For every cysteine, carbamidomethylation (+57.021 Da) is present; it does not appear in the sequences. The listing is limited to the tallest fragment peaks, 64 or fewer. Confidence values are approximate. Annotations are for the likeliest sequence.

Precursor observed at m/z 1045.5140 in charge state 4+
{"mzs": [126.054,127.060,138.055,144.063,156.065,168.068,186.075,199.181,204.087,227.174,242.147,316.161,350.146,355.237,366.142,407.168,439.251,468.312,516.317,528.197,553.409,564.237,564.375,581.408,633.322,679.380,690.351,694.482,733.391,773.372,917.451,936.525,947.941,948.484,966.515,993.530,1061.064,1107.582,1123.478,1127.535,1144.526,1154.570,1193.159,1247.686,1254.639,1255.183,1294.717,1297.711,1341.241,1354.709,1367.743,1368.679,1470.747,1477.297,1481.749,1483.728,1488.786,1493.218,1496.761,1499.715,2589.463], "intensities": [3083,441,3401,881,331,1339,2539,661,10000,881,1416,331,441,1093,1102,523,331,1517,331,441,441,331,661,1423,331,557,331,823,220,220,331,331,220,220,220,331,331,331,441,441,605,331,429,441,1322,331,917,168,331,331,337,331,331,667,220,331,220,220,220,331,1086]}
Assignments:
204.09,HexNAc
138.06,HexNAc fragment
186.08,HexNAc-H2O
468.31,b4
581.41,b5
168.07,HexNAc-2H2O
1254.64,y10
366.14,HexHexNAc
355.24,int ILQ
1294.72,Y1^2
144.06,HexNAc fragment
227.17,b2
694.48,b6
1477.30,Y3^2
199.18,a2
564.38,b5-NH3
679.38,y5
528.20,Hex2HexNAc
553.41,a5
1193.16,Y0^2
1367.74,Y1+Fuc^2
516.32,y4
936.53,y7
993.53,y8
1481.75,y12
Best candidate: IILQILPLNLTCGKEYLEVR plus an N-glycan near 1794 Da; its composition is open, probability 0.90

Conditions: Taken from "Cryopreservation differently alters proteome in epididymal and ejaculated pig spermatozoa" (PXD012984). Species: Sus scrofa domesticus. The study compares the proteome of fresh and frozen-thawed boar spermatozoa taken from the cauda epididymis and from the ejaculate of the same boars, which differ in how well they survive freezing. Four sperm sources (fresh and frozen-thawed, epididymal and ejaculated) were quantified by SWATH with three technical replicates each. Recorded for this sample: material: spermatozoa. Proteolytic enzyme: trypsin. MS/MS acquired on TripleTOF 5600.